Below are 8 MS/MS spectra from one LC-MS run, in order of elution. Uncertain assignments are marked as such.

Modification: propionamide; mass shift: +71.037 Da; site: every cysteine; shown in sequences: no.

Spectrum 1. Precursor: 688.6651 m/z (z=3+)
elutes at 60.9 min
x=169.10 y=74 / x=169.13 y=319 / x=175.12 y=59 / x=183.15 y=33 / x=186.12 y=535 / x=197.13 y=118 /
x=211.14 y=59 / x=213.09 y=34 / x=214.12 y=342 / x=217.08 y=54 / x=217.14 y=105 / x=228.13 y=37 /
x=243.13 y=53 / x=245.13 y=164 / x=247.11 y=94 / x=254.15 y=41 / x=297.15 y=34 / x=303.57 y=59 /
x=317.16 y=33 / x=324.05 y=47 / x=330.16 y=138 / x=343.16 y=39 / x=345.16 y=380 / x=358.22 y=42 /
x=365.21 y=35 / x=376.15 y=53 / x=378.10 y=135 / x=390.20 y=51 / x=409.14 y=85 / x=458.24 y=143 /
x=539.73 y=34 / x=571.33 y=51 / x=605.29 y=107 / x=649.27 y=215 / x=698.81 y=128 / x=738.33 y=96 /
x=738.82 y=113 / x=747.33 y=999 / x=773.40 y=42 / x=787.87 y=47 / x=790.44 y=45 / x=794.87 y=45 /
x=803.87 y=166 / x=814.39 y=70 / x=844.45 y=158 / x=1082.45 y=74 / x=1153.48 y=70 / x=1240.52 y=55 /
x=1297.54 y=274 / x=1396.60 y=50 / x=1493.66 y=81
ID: NVMLLPVGSAD[-18.0106]DGAHSQNEK
Confidence in the match: uncertain, 40%
Next best: NVMLLPVGSADD[-18.0106]GAHSQNEK (uncertain, 40%)
The doubt is over which residue is modified.
Identified fragments (top candidate):
x=169.10 y=74 ? / x=169.13 y=319 int PV-CO / x=175.12 y=59 ? / x=183.15 y=33 int LP-CO / x=186.12 y=535 a2 / x=197.13 y=118 int PV /
x=211.14 y=59 int LP / x=213.09 y=34 ? / x=214.12 y=342 b2 / x=217.08 y=54 ? / x=217.14 y=105 int ML-CO / x=228.13 y=37 ? /
x=243.13 y=53 ? / x=245.13 y=164 int ML / x=247.11 y=94 ? / x=254.15 y=41 int PVG / x=297.15 y=34 ? / x=303.57 y=59 ? /
x=317.16 y=33 a3 / x=324.05 y=47 ? / x=330.16 y=138 ? / x=343.16 y=39 ? / x=345.16 y=380 b3 / x=358.22 y=42 int MLL /
x=365.21 y=35 ? / x=376.15 y=53 ? / x=378.10 y=135 ? / x=390.20 y=51 y3 / x=409.14 y=85 ? / x=458.24 y=143 b4 /
x=539.73 y=34 ? / x=571.33 y=51 b5 / x=605.29 y=107 y5 / x=649.27 y=215 y13 2+ / x=698.81 y=128 y14 2+ / x=738.33 y=96 y15-H2O 2+ /
x=738.82 y=113 y15-NH3 2+ / x=747.33 y=999 y15 2+ / x=773.40 y=42 ? / x=787.87 y=47 ? / x=790.44 y=45 ? / x=794.87 y=45 y16-H2O 2+ /
x=803.87 y=166 y16 2+ / x=814.39 y=70 ? / x=844.45 y=158 ? / x=1082.45 y=74 y10 / x=1153.48 y=70 y11 / x=1240.52 y=55 y12 /
x=1297.54 y=274 y13 / x=1396.60 y=50 y14 / x=1493.66 y=81 y15

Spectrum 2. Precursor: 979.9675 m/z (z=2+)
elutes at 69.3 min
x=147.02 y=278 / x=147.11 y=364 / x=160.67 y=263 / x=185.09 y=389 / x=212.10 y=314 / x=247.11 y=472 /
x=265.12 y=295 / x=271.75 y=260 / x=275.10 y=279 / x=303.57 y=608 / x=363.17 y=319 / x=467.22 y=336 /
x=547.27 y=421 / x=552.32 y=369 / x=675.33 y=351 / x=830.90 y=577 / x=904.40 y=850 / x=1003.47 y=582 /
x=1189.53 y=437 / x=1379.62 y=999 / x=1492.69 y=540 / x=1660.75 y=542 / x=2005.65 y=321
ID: SPNPALW[+3.9949]WVNDQGDEVK
Confidence in the match: probable, 90%
Next best: none found
Identified fragments:
x=147.02 y=278 ? / x=147.11 y=364 y1 / x=160.67 y=263 ? / x=185.09 y=389 b2 / x=212.10 y=314 int PN / x=247.11 y=472 ? /
x=265.12 y=295 ? / x=271.75 y=260 ? / x=275.10 y=279 ? / x=303.57 y=608 ? / x=363.17 y=319 ? / x=467.22 y=336 b5 /
x=547.27 y=421 y5 / x=552.32 y=369 ? / x=675.33 y=351 y6 / x=830.90 y=577 y14 2+ / x=904.40 y=850 y8 / x=1003.47 y=582 y9 /
x=1189.53 y=437 y10 / x=1379.62 y=999 y11 / x=1492.69 y=540 y12 / x=1660.75 y=542 ? / x=2005.65 y=321 ?

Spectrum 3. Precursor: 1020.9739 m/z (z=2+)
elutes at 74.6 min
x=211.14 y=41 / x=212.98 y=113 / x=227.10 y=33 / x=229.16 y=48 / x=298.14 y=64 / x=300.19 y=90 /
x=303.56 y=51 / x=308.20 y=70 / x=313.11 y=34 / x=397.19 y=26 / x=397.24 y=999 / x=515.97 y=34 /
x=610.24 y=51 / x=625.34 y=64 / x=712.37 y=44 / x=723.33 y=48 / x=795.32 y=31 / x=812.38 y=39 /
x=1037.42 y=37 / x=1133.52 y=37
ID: ENSPEALAETASESPMPPLA
Confidence in the match: probable, 90%
Next best: none found
Identified fragments:
x=211.14 y=41 int PL / x=212.98 y=113 ? / x=227.10 y=33 int PE / x=229.16 y=48 ? / x=298.14 y=64 int PEA / x=300.19 y=90 y3 /
x=303.56 y=51 ? / x=308.20 y=70 int PPL / x=313.11 y=34 b3-H2O / x=397.19 y=26 ? / x=397.24 y=999 y4 / x=515.97 y=34 ? /
x=610.24 y=51 b6-H2O / x=625.34 y=64 y6 / x=712.37 y=44 y7 / x=723.33 y=48 b7-H2O / x=795.32 y=31 ? / x=812.38 y=39 b8 /
x=1037.42 y=37 ? / x=1133.52 y=37 ?

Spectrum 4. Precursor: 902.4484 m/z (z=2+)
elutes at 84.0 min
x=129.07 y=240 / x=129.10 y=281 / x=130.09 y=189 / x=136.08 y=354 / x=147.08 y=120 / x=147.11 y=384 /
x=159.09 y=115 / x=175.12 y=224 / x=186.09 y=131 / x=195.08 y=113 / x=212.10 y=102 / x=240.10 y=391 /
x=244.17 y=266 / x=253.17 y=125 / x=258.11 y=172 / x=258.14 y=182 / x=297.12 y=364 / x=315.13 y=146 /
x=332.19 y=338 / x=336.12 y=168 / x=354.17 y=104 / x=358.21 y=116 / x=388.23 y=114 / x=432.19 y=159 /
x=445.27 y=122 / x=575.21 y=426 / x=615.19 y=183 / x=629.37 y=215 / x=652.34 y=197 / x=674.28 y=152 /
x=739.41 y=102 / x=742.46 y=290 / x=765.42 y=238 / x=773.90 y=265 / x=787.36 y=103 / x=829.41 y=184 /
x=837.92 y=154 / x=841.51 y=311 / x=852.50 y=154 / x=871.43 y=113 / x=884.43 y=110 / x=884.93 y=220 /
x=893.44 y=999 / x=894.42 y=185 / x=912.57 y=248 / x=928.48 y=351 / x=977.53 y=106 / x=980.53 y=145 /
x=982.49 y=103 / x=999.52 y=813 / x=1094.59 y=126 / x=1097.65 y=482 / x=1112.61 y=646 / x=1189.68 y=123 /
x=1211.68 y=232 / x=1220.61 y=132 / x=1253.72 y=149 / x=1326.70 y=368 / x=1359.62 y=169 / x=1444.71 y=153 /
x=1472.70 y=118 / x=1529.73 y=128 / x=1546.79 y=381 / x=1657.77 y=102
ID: no confident match

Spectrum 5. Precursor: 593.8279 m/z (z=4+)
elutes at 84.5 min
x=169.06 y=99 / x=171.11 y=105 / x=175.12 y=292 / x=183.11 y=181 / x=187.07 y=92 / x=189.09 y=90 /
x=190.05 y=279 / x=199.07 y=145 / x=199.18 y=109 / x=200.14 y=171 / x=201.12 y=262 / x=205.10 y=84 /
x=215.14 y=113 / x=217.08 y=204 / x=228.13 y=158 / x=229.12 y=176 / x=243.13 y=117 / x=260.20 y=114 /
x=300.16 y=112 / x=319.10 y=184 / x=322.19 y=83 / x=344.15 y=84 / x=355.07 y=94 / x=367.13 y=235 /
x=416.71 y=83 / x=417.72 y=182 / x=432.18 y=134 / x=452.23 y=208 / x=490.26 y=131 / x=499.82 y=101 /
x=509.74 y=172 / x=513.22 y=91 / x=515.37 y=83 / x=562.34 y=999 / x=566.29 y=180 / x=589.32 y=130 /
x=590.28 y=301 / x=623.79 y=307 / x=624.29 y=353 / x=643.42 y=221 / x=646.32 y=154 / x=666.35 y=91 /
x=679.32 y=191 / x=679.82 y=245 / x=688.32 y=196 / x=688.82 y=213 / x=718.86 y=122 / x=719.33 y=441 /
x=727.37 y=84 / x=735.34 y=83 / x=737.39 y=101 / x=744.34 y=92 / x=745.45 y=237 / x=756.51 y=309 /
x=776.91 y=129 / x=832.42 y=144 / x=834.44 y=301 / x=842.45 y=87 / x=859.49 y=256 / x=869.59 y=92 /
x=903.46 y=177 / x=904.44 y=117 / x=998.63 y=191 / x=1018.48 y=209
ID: QVGNMTKPTTIIEVNGDTVIIK via the M+1 peak
Confidence in the match: uncertain, 55%
Next best: none found
Identified fragments:
x=169.06 y=99 ? / x=171.11 y=105 ? / x=175.12 y=292 ? / x=183.11 y=181 ? / x=187.07 y=92 ? / x=189.09 y=90 ? /
x=190.05 y=279 ? / x=199.07 y=145 ? / x=199.18 y=109 ? / x=200.14 y=171 a2 / x=201.12 y=262 ? / x=205.10 y=84 ? /
x=215.14 y=113 ? / x=217.08 y=204 ? / x=228.13 y=158 b2 / x=229.12 y=176 ? / x=243.13 y=117 ? / x=260.20 y=114 y2 /
x=300.16 y=112 ? / x=319.10 y=184 ? / x=322.19 y=83 ? / x=344.15 y=84 ? / x=355.07 y=94 ? / x=367.13 y=235 ? /
x=416.71 y=83 ? / x=417.72 y=182 ? / x=432.18 y=134 ? / x=452.23 y=208 ? / x=490.26 y=131 ? / x=499.82 y=101 ? /
x=509.74 y=172 ? / x=513.22 y=91 b5-NH3 / x=515.37 y=83 ? / x=562.34 y=999 ? / x=566.29 y=180 ? / x=589.32 y=130 precursor-NH3 4+ /
x=590.28 y=301 ? / x=623.79 y=307 ? / x=624.29 y=353 ? / x=643.42 y=221 ? / x=646.32 y=154 ? / x=666.35 y=91 ? /
x=679.32 y=191 ? / x=679.82 y=245 ? / x=688.32 y=196 ? / x=688.82 y=213 ? / x=718.86 y=122 ? / x=719.33 y=441 ? /
x=727.37 y=84 ? / x=735.34 y=83 ? / x=737.39 y=101 ? / x=744.34 y=92 ? / x=745.45 y=237 y7 / x=756.51 y=309 ? /
x=776.91 y=129 ? / x=832.42 y=144 ? / x=834.44 y=301 ? / x=842.45 y=87 b16 2+ / x=859.49 y=256 y8 / x=869.59 y=92 ? /
x=903.46 y=177 ? / x=904.44 y=117 ? / x=998.63 y=191 ? / x=1018.48 y=209 ?

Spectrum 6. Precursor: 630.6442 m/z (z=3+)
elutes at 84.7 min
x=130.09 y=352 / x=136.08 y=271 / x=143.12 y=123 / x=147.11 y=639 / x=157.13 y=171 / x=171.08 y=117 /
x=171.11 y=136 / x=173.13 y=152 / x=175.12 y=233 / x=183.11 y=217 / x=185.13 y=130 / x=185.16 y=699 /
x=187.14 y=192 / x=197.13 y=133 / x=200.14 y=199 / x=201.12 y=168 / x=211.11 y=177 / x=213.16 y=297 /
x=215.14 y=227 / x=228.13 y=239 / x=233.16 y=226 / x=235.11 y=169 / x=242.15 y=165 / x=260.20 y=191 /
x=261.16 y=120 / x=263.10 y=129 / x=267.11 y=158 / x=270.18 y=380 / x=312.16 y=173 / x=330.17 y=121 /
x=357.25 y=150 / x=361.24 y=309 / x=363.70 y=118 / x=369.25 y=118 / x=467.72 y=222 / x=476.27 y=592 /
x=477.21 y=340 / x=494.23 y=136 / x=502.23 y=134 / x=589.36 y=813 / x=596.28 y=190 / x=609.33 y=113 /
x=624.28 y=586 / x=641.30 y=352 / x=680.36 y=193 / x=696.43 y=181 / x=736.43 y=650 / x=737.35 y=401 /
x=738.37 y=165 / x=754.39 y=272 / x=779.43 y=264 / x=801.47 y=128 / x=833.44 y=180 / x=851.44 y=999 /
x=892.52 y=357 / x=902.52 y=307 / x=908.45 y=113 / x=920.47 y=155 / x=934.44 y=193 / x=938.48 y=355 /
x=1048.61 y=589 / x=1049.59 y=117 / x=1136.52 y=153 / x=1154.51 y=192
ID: LNEHFLN[-17.0265]TSDFLDTIK
Confidence in the match: favoured, 65%
Next best: none found
Identified fragments:
x=130.09 y=352 y1-NH3 / x=136.08 y=271 ? / x=143.12 y=123 ? / x=147.11 y=639 y1 / x=157.13 y=171 ? / x=171.08 y=117 ? /
x=171.11 y=136 ? / x=173.13 y=152 ? / x=175.12 y=233 ? / x=183.11 y=217 ? / x=185.13 y=130 ? / x=185.16 y=699 ? /
x=187.14 y=192 int TI-CO / x=197.13 y=133 int TI-H2O / x=200.14 y=199 a2 / x=201.12 y=168 ? / x=211.11 y=177 b2-NH3 / x=213.16 y=297 ? /
x=215.14 y=227 int TI / x=228.13 y=239 b2 / x=233.16 y=226 int FL-CO / x=235.11 y=169 int DF-CO / x=242.15 y=165 ? / x=260.20 y=191 y2 /
x=261.16 y=120 int FL / x=263.10 y=129 int DF / x=267.11 y=158 int EH / x=270.18 y=380 ? / x=312.16 y=173 b5-H2O 2+ / x=330.17 y=121 int LDT /
x=357.25 y=150 ? / x=361.24 y=309 y3 / x=363.70 y=118 ? / x=369.25 y=118 ? / x=467.72 y=222 b8-H2O 2+ / x=476.27 y=592 y4 /
x=477.21 y=340 b4-NH3 / x=494.23 y=136 b4 / x=502.23 y=134 ? / x=589.36 y=813 y5 / x=596.28 y=190 ? / x=609.33 y=113 ? /
x=624.28 y=586 b5-NH3 / x=641.30 y=352 b5 / x=680.36 y=193 ? / x=696.43 y=181 ? / x=736.43 y=650 y6 / x=737.35 y=401 b6-NH3 /
x=738.37 y=165 ? / x=754.39 y=272 b6 / x=779.43 y=264 ? / x=801.47 y=128 ? / x=833.44 y=180 y7-H2O / x=851.44 y=999 y7 /
x=892.52 y=357 ? / x=902.52 y=307 ? / x=908.45 y=113 ? / x=920.47 y=155 y8-H2O / x=934.44 y=193 b8-H2O / x=938.48 y=355 y8 /
x=1048.61 y=589 ? / x=1049.59 y=117 ? / x=1136.52 y=153 b10-H2O / x=1154.51 y=192 b10

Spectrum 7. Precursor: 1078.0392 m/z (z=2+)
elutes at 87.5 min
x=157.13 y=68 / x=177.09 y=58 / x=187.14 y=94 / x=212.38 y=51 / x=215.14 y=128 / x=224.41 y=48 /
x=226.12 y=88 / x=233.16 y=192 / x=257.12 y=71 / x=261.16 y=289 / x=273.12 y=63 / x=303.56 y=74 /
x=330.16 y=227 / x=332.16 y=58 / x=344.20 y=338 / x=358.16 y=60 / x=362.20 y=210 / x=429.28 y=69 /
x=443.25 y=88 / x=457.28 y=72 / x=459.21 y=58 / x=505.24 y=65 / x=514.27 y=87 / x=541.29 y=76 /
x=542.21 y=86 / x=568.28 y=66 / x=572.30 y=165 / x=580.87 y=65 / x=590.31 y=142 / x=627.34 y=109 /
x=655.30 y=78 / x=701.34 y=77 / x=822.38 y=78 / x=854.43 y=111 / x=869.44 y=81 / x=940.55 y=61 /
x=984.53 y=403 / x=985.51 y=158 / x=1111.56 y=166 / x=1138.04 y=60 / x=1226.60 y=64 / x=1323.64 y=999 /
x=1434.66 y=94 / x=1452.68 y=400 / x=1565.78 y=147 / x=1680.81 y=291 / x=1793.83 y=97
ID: none found

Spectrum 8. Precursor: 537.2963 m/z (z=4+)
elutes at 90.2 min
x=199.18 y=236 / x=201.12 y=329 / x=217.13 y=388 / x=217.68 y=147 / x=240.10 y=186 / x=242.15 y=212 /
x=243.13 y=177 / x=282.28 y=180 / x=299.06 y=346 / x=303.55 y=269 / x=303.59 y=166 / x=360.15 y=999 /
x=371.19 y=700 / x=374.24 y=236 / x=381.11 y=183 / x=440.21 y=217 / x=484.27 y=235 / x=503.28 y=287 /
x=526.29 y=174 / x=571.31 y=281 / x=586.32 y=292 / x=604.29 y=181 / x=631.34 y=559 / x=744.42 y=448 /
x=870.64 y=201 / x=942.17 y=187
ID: IEQLSPFPFDLLLQEVQK via the M+2 peak
Confidence in the match: probable, 90%
Next best: none found
Identified fragments:
x=199.18 y=236 ? / x=201.12 y=329 ? / x=217.13 y=388 ? / x=217.68 y=147 ? / x=240.10 y=186 ? / x=242.15 y=212 ? /
x=243.13 y=177 b2 / x=282.28 y=180 ? / x=299.06 y=346 ? / x=303.55 y=269 ? / x=303.59 y=166 ? / x=360.15 y=999 int PFD /
x=371.19 y=700 b3 / x=374.24 y=236 y3 / x=381.11 y=183 ? / x=440.21 y=217 ? / x=484.27 y=235 b4 / x=503.28 y=287 y4 /
x=526.29 y=174 ? / x=571.31 y=281 b5 / x=586.32 y=292 int PFDLL / x=604.29 y=181 ? / x=631.34 y=559 y5 / x=744.42 y=448 y6 /
x=870.64 y=201 ? / x=942.17 y=187 ?

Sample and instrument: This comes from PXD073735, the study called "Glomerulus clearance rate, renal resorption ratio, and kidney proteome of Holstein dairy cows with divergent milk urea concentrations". Organism of origin: Bos taurus. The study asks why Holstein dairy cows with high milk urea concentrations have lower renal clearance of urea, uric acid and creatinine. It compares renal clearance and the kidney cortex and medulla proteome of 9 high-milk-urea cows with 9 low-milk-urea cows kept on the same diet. Experimental condition: strain: German Holstein; material: kidney cortex and medulla; medium: total mixed ration, 15% crude protein. Protein digestion was performed with trypsin. Recorded on Q Exactive HF.